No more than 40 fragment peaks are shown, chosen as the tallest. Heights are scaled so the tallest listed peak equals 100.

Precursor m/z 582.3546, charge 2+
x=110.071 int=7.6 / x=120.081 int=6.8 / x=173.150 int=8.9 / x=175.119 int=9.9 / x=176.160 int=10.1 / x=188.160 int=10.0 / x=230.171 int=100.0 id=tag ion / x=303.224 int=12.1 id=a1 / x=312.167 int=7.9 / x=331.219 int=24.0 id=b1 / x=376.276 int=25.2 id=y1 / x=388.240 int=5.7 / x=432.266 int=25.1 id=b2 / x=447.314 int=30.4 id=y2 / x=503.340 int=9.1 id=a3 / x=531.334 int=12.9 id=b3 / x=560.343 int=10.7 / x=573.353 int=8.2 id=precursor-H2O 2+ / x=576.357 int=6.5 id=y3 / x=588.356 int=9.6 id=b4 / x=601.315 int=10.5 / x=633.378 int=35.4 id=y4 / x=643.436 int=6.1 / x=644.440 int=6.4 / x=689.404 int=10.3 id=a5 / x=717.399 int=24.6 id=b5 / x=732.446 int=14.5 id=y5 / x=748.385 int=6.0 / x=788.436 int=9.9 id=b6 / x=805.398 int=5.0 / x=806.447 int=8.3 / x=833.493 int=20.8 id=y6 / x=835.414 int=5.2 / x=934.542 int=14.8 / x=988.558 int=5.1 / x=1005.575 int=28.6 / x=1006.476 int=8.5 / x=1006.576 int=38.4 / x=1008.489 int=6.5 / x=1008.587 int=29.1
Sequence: (tmt)-TTVGEAK(tmt) (confidence 99%)
Mods: a TMT 6/10/11-plex tag on the N-terminus and a TMT 6/10/11-plex tag on K7
Chemical formula: C45[13C]8H92N10[15N]2O16
Intensity explained: 60%
Cleavages seen: 6 of 6
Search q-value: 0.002
Precursor neutral mass: 1162.695 Da
Order not fixed by the main ion series: none

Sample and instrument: Species: Saccharomyces cerevisiae. Nuclei isolated with a kit, bead-beaten in urea buffer, reduced, alkylated, methanol/chloroform precipitated, trypsin digested, C18 desalted, TMT labelled and pooled; nano C18 LC, 2 h gradient, Q Exactive HF-X, HCD MS2. Sample details: strain: BY4743 (diploid); material: isolated nuclei. Proteolysis was carried out with trypsin.